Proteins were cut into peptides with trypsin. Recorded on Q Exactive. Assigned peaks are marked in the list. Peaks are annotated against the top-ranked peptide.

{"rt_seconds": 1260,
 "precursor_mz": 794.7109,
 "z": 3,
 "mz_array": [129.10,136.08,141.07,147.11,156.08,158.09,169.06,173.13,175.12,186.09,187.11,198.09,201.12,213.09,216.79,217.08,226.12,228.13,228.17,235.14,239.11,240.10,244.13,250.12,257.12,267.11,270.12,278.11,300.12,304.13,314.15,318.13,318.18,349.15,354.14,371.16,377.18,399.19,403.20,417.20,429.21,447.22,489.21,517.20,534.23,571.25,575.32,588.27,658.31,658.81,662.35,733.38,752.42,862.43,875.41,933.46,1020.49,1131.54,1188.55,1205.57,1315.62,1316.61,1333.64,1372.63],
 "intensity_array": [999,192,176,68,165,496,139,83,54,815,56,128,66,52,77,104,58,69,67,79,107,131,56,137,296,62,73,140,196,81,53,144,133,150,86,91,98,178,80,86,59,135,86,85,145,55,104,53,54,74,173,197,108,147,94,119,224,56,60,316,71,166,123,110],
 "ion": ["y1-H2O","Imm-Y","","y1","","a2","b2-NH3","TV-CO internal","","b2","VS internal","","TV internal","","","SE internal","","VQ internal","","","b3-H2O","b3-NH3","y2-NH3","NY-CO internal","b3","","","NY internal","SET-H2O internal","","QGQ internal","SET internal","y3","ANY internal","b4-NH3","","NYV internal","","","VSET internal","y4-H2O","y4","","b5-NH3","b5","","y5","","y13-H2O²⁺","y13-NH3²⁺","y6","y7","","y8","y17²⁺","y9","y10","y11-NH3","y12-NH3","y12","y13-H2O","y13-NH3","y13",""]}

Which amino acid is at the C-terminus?
K, lysine.

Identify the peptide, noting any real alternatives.
NAANYVSETVQGQSAEASKEGNK, 0.99